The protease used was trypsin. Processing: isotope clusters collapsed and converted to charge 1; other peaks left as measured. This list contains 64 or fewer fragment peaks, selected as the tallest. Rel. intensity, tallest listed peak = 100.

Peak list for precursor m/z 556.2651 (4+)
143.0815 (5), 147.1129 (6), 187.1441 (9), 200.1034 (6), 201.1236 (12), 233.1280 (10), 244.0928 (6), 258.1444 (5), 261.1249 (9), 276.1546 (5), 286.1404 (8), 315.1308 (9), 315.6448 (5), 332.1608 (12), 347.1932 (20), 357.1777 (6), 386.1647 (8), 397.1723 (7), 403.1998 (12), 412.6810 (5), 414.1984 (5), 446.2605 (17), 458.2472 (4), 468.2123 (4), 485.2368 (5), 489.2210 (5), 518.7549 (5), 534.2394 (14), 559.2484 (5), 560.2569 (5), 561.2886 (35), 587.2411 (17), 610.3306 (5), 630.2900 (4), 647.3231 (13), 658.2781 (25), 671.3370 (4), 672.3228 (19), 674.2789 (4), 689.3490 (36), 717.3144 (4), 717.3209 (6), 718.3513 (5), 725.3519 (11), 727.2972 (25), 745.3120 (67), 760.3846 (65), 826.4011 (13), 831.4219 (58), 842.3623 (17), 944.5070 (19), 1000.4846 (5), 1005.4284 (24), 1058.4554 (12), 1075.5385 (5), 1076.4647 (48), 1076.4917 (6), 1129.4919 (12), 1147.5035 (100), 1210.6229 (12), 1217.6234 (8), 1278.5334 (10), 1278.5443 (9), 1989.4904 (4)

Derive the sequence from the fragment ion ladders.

The precursor ion (m/z 556.2651, charge 4+) has a neutral mass of 2221.031 Da.

The y series goes from the C-terminus, and its starting value is water plus a proton (19.018):
y1 147.1129: +128.0951 = K
y2 276.1546: +129.0417 = E
y3 347.1932: +71.0386 = A
y4 446.2605: +99.0673 = V
y5 561.2886: +115.0281 = D
y6 689.3490: +128.0604 = Q
y7 760.3846: +71.0356 = A
y8 831.4219: +71.0373 = A
y9 944.5070: +113.0851 = L/I
y10 1075.5385: +131.0315 = M
y12 1217.6234: +142.0849 = perhaps A + A
What is left from the last y ion to MH+: 1004.42 = a gap of unknown composition

b ladder, starting at 1.007 for a proton, read from the N-terminus:
b? 587.2411: +586.2338 = a gap of unknown composition
b? 658.2781: +71.0370 = A
b? 745.3120: +87.0339 = S
b? 842.3623: +97.0503 = P
b? 1005.4284: +163.0661 = Y
b? 1076.4647: +71.0363 = A
b? 1147.5035: +71.0388 = A
b? 1278.5443: +131.0408 = M

These singly charged ions give only part of the sequence: <586.2338>ASPYAAMLAAQDVAEK. Any L could be I.

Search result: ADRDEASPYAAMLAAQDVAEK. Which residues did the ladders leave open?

Gap 586.2338 -> ADRDE (586.235)
The whole peptide comes to 2221.032 Da, against 2221.031 measured.

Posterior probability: 99%
Annotated peaks: 147.1129 [y1] | 276.1546 [y2] | 347.1932 [y3] | 446.2605 [y4] | 561.2886 [y5] | 689.3490 [y6] | 760.3846 [y7] | 831.4219 [y8] | 944.5070 [y9] | 1075.5385 [y10] | 1217.6234 [y12] | 587.2411 [b5] | 658.2781 [b6] | 745.3120 [b7] | 842.3623 [b8] | 1005.4284 [b9] | 1076.4647 [b10] | 1147.5035 [b11] | 1278.5443 [b12] | 258.1444 [y2-18] | 671.3370 [y6-18] | 672.3228 [y6-17] | 727.2972 [b7-18] | 412.6810 [b8-18(2+)] | 1058.4554 [b10-18] | 1129.4919 [b11-18] | 559.2484 [a5] | 717.3144 [a7] | 143.0815 [int AA] | 200.1034 [int AQ] | 233.1280 [int PY-28] | 244.0928 [int QD] | 261.1249 [int PY] | 286.1404 [int DVA] | 315.1308 [int AQD] | 332.1608 [int PYA] | 386.1647 [int AAQD] | 403.1998 [int PYAA] | 414.1984 [int AQDV] | 534.2394 [int PYAAM] | 647.3231 [int PYAAML]